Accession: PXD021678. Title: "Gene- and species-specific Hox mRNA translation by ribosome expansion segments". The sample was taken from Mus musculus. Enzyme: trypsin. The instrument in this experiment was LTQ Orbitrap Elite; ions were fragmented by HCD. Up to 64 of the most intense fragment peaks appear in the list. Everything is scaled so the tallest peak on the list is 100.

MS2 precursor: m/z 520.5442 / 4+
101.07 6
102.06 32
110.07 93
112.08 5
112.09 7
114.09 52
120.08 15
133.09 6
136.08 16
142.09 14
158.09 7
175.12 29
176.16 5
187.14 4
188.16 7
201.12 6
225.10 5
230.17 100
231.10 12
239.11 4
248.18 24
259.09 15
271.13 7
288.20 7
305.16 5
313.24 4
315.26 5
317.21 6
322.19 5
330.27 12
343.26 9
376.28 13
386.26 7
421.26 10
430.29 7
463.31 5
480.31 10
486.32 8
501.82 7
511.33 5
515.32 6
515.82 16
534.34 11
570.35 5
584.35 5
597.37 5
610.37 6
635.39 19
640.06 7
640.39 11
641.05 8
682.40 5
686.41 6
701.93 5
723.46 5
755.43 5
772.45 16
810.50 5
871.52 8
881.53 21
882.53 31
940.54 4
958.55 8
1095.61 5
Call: (+42.01)-VEEVQK(+229.16)HSVHTLVFR 99%
Formula: C91[13C]4H152N25[15N]O26
Calculated monoisotopic mass: 2078.1476 Da
Explained intensity: 56%
Backbone bonds with an ion: 11 of 14
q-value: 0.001
Protein match: Pleiotropic regulator 1 (Plrg1, Q922V4)
Position in protein: 2-16
Observed mass: 2078.148 Da
Order taken from the database: E3-K6
Labelled peaks: 101.07 (imm Q); 102.06 (imm E); 110.07 (imm H); 112.09 (imm R-NH3); 114.09 (a1); 120.08 (imm F); 142.09 (b1); 158.09 (y1-NH3); 175.12 (y1); 230.17 (whole tag); 271.13 (b2); 305.16 (y2-NH3); 322.19 (y2); 421.26 (y3); 534.34 (y4); 635.39 (y5); 755.43 (y6-NH3); 772.45 (y6); 871.52 (y7); 940.54 (y8-H2O); 958.55 (y8); 1095.61 (y9)